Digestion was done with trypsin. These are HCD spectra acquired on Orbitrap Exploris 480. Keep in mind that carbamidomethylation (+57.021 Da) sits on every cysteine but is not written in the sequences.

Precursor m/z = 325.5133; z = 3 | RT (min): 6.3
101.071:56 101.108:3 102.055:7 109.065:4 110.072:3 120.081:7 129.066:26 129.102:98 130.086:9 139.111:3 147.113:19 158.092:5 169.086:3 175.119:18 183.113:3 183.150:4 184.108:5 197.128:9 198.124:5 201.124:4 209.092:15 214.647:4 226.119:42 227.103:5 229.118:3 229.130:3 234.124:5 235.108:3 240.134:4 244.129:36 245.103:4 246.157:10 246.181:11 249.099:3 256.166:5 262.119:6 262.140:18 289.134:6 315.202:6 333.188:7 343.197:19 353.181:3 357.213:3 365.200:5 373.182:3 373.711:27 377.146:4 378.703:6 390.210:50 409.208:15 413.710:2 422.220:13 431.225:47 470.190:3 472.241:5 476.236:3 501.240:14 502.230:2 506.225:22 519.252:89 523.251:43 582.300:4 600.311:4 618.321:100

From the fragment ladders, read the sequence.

The precursor, m/z 325.5133 with charge state 3+, has neutral mass 973.518 Da.

Stepping through the y ions from the C-terminus, beginning from water plus a proton (19.018):
y1 175.119: +156.101 = R
y2 246.157: +71.038 = A
y3 333.188: +87.031 = S
y4 390.210: +57.022 = G
y5 519.252: +129.042 = E
y6 618.321: +99.069 = V
Last y ion to MH+: 356.20 = a gap (residues unknown)

For the b series, read from the N-terminus and start from a proton (1.007):
b2 229.118: +228.111 = tentatively D + L/I, or E + V, or M + P, order unknown
b3 357.213: +128.095 = K

The steps fix <gap 228.111>KVEGSAR, where a mass stands for residues that they leave open.

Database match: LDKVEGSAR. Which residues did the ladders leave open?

228.111 Da is LD, whose residues add up to 228.111.
Total: 973.519 Da calculated, 973.518 Da from the precursor.

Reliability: 99%
Ions assigned: 175.119 is y1; 246.157 is y2; 333.188 is y3; 390.210 is y4; 519.252 is y5; 618.321 is y6; 373.711 is y7²⁺; 431.225 is y8²⁺; 229.118 is b2; 357.213 is b3; 158.092 is y1-NH3; 229.130 is y2-NH3; 373.182 is y4-NH3; 501.240 is y5-H2O; 502.230 is y5-NH3; 600.311 is y6-H2O; 422.220 is y8-H2O²⁺; 201.124 is a2; 244.129 is int. DK; 343.197 is int. DKV; 472.241 is int. DKVE; 101.108 is immonium K; 102.055 is immonium E